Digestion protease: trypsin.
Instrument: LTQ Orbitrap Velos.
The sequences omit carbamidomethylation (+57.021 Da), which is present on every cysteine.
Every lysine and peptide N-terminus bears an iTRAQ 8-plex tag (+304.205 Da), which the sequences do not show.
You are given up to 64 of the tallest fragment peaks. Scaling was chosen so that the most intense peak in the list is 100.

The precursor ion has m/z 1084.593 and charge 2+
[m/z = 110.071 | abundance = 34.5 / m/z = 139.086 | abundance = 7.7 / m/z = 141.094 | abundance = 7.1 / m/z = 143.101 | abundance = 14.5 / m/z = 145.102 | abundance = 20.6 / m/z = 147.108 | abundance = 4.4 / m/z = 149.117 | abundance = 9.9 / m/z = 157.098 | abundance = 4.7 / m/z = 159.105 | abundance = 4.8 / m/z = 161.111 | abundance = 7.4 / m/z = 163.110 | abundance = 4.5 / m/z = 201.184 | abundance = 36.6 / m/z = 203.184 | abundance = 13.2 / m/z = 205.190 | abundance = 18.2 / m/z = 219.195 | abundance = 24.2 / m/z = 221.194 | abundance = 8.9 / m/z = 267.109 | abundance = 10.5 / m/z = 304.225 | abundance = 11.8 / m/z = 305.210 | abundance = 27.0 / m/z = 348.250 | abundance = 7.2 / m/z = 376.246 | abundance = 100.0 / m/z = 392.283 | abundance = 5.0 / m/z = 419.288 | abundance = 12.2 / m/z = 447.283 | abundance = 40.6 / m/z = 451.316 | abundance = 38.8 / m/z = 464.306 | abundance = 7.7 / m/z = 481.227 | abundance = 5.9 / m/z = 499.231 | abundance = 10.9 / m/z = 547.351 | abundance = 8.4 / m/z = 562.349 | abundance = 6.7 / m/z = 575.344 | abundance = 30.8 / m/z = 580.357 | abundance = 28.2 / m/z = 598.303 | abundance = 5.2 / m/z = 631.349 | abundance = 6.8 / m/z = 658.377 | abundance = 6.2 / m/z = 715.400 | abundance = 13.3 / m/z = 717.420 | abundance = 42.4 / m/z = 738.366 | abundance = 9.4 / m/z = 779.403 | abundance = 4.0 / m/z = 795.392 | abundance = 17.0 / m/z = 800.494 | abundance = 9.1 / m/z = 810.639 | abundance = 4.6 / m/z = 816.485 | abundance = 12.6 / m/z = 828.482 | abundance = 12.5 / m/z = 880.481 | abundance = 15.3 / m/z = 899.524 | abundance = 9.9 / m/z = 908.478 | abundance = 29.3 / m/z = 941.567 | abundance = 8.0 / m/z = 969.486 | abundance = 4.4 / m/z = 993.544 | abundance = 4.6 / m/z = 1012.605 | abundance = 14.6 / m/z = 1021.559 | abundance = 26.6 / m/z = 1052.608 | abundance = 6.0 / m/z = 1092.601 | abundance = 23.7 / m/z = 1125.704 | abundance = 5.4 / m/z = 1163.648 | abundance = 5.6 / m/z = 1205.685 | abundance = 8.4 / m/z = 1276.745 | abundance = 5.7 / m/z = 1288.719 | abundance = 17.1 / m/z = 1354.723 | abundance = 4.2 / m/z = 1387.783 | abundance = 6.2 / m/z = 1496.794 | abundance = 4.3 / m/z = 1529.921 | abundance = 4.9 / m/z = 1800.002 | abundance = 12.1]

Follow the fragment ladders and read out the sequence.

Precursor m/z 1084.593 at 2+ works out to 2167.171 Da neutral mass.

y series, C-terminal residue first, counted from water plus a proton (19.018):
y1 451.316: +432.298 = K(+304.21)
y2 580.357: +129.041 = E
y3 717.420: +137.063 = H
y4 816.485: +99.065 = V
Remaining mass between the last y ion and MH+: 1351.69 = an unresolved gap

The b series is read from the N-terminus and starts from a proton (1.007):
b1 376.246: +375.239 = A with the terminal +304.21
b2 447.283: +71.037 = A
b3 575.344: +128.061 = Q
b4 738.366: +163.022 = M(+31.99)
b5 795.392: +57.026 = G
b6 908.478: +113.086 = L/I
b7 1021.559: +113.081 = L/I
b8 1092.601: +71.042 = A
b9 1205.685: +113.084 = L/I

The complement of y 816.485 lies 147.02 from b 1205.685: M(+15.99)

It matches AAQM(diox)GILALM(ox)VHEK, which is 2167.195 Da by calculation. The masses do not tell L from I, so that choice is not read from the ladders.

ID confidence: 0.90
Fragment ions:
451.316 → y1
580.357 → y2
717.420 → y3
816.485 → y4
376.246 → b1
447.283 → b2
575.344 → b3
738.366 → b4
795.392 → b5
908.478 → b6
1021.559 → b7
1092.601 → b8
1205.685 → b9
562.349 → y2-H2O
899.524 → y5-CH4SO
1012.605 → y6-CH4SO
1288.719 → b10-CH4SO
1387.783 → b11-CH4SO
348.250 → a1
419.288 → a2
547.351 → a3
880.481 → a6
1052.608 → p-CH4SO 2+
267.109 → internal HE
110.071 → immonium H
305.210 → intact tag